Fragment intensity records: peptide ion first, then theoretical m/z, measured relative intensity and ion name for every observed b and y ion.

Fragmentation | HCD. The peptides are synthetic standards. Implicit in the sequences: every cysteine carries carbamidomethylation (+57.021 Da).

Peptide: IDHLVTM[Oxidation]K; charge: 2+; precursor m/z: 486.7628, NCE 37
147.113	29	y1
229.118	7	b2
294.148	20	y2
304.178	3	y5++
366.177	100	b3
372.707	36	y6++
395.196	32	y3
430.221	11	y7++
479.261	25	b4
494.264	26	y4
578.330	11	b5
607.348	26	y5
679.377	4	b6
744.407	6	y6
859.434	4	y7

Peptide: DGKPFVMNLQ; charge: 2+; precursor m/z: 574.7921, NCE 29
147.076	100	y1
260.160	39	y2
301.151	9	b3
374.203	8	y3
388.194	2	b7++
445.215	9	b8++
501.758	7	b9++
505.244	9	y4
517.279	3	y9++
545.272	9	b5
604.312	2	y5
644.340	45	b6
775.381	25	b7
848.433	10	y7
889.424	44	b8
1002.508	29	b9

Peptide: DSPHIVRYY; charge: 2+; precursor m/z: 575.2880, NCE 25
182.081	3	y1
203.066	2	b2
300.119	1	b3
345.145	3	y2
403.219	4	b7++
425.732	17	y6++
437.178	11	b4
474.259	100	y7++
484.751	8	b8++
501.246	7	y3
517.775	18	y8++
550.262	9	b5
600.314	20	y4
649.330	4	b6
713.398	18	y5
805.432	2	b7
850.457	11	y6
947.510	4	y7

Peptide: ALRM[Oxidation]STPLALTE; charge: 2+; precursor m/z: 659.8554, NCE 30
148.060	18	y1
185.128	4	b2
249.108	100	y2
338.676	2	b6++
341.230	2	b3
362.192	10	y3
387.202	12	b7++
433.229	2	y4
443.744	22	b8++
479.263	48	b9++
488.265	1	b4
535.805	11	b10++
575.297	2	b5
586.329	16	b11++
643.366	7	y6
676.345	20	b6
744.414	1	y7
773.397	1	b7
886.482	18	b8
957.519	49	b9
1070.603	31	b10
1134.582	1	y10
1171.650	1	b11